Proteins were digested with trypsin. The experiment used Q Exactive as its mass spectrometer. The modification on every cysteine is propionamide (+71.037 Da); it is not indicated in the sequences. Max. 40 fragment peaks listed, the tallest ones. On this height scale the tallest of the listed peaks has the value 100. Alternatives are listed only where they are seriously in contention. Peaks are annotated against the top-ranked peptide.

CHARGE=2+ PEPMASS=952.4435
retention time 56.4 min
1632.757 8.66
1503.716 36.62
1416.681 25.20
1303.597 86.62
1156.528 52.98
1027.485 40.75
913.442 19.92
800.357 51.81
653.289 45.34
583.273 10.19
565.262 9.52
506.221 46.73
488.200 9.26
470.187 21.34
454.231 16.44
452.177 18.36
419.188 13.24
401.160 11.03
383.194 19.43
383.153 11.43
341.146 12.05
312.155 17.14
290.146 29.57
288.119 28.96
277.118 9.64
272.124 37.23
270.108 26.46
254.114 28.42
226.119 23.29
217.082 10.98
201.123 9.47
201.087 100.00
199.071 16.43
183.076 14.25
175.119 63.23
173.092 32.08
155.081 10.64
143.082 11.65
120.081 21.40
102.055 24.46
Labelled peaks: y(1) at 175.119, y(2) at 290.146, y(3) at 419.188, y(4) at 506.221, y(5) at 653.289, y(6) at 800.357, y(7) at 913.442, y(8) at 1027.485, y(9) at 1156.528, y(10) at 1303.597, y(11) at 1416.681, y(12) at 1503.716, y(13) at 1632.757, b(2) at 201.087, b(3) at 272.124, b(5) at 488.200, b(2)-H2O at 183.076, b(3)-H2O at 254.114, b(4)-H2O at 383.153, b(5)-H2O at 470.187, b(6)-H2O at 583.273, a(1) at 102.055, a(2) at 173.092, int AA at 143.082, int ES-H2O at 199.071, int SL at 201.123, int ES at 217.082, int AES-H2O at 270.108, int FE at 277.118, int AES at 288.119, F immonium at 120.081
Likeliest peptide: EAAESLFENLFFSEDR (99%)
Modified residues: none
Monoisotopic mass: 1902.8636 Da
Mass error: +4.7 ppm
Intensity explained: 87%
Bond coverage: 14 of 15
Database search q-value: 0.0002
Neutral mass: 1902.872 Da